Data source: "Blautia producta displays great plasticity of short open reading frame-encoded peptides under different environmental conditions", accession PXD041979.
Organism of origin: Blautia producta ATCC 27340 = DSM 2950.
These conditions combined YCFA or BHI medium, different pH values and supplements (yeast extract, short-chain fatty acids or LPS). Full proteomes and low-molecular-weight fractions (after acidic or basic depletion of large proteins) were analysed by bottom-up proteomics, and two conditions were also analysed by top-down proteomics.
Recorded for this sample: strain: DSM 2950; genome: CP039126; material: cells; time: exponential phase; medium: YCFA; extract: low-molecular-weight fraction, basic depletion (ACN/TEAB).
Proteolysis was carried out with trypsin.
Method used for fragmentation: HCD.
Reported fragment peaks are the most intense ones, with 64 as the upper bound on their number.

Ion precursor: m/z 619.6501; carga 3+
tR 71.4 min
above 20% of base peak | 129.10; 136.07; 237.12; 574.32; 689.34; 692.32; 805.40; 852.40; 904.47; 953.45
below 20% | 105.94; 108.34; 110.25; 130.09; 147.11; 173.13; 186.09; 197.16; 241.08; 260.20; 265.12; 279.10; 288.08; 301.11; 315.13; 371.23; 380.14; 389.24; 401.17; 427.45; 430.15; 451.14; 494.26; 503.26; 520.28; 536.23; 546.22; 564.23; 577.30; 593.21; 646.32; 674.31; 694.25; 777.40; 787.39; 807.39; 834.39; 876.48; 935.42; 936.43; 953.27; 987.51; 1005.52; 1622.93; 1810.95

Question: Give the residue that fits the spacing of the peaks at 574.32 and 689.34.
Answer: Gap of 115.02 observed, consistent with residue mass 115.03 for aspartate (D).

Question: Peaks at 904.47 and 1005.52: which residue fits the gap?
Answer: The gap equals 101.05 and corresponds to threonine (T), which has a residue mass of 101.05.

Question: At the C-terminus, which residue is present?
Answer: K, that is, lysine.

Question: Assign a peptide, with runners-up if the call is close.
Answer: KLYDGDLVTYDGQEIK
How sure: 0.99

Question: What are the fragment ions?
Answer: 147.11 [y1]; 260.20 [y2]; 389.24 [y3]; 574.32 [y5]; 689.34 [y6]; 852.40 [y7]; 953.45 [y8]; 520.28 [b4]; 577.30 [b5]; 692.32 [b6]; 805.40 [b7]; 904.47 [b8]; 1005.52 [b9]; 503.26 [b9²⁺]; 129.10 [y1-H2O]; 130.09 [y1-NH3]; 371.23 [y3-H2O]; 834.39 [y7-H2O]; 936.43 [y8-NH3]; 674.31 [b6-H2O]; 787.39 [b7-H2O]; 987.51 [b9-H2O]; 494.26 [b9-H2O²⁺]; 876.48 [a8]; 186.09 [GQ internal]; 237.12 [TY-CO internal]; 265.12 [TY internal]; 279.10 [YD internal]; 288.08 [DGD internal]; 301.11 [DGQ internal]; 315.13 [GQE internal]; 380.14 [TYD internal]; 401.17 [DGDL internal]; 430.15 [DGQE internal]; 451.14 [YDGD internal]; 136.07 [imm(Y)]

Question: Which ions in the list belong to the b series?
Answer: b4, b5, b6, b7, b8 and b9.

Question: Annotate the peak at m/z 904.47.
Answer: The ion b8 gives the peak at m/z 904.47; it corresponds to the first 8 residues (KLYDGDLV), charge 1+.

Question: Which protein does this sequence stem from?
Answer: RNA-binding S4 domain-containing protein (GXM18_14775, A0ABX6JD20), residues 51 to 66.

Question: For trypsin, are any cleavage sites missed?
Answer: Total missed: 1 (after K1).